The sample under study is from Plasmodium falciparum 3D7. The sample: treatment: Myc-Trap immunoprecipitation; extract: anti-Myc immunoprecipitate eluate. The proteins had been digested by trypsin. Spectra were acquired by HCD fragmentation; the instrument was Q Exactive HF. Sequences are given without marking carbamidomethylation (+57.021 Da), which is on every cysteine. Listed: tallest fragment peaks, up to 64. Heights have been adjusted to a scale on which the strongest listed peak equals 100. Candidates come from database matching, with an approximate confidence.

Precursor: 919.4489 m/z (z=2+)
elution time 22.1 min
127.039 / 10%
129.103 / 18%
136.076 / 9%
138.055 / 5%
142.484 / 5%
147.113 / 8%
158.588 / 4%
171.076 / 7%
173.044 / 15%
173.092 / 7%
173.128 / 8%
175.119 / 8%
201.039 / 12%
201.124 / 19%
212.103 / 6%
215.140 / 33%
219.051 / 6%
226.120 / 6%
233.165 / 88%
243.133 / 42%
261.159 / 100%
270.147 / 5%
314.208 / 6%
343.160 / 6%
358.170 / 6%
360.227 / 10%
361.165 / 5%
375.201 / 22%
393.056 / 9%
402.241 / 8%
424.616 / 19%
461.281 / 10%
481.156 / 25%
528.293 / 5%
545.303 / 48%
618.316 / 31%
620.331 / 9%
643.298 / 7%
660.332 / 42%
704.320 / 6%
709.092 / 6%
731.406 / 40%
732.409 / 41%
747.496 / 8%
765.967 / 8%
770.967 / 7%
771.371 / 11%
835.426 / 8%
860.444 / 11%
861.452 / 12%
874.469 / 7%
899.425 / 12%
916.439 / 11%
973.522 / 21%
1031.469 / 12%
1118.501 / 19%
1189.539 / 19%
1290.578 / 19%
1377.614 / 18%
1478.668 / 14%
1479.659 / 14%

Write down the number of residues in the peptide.
17 residues long.

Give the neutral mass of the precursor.
Multiplying (m/z − 1.00728) by 2 gives a neutral mass of 1836.883 Da.

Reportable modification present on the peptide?
Yes, specifically deamidation on N12.

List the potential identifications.
FLVTSTASDQQN(+0.98)GINNK [fairly high]

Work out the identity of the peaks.
129.103: y1-H2O | 147.113: y1 | 173.092: internal-TA | 173.128: internal-VT-CO | 201.124: internal-VT | 233.165: a2 | 261.159: b2 | 314.208: internal-LVT | 358.170: y3-NH3 | 360.227: b3 | 375.201: y3 | 461.281: b4 | 545.303: y5 | 643.298: y6-NH3 | 660.332: y6 | 771.371: y7-NH3 | 899.425: y8-NH3 | 916.439: y8 | 1031.469: y9 | 1118.501: y10 | 1189.539: y11 | 1290.578: y12 | 1377.614: y13 | 1478.668: y14 | 1479.659: y14 isotope

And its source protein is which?
Heat shock protein 110 (PF3D7_0708800, Q8IC01), residues 275 to 291.

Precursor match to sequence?
That is an error of -1.2 ppm, since the calculated m/z is 919.4500.

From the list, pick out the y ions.
y1, y3, y5, y6, y8, y9, y10, y11, y12, y13 and y14.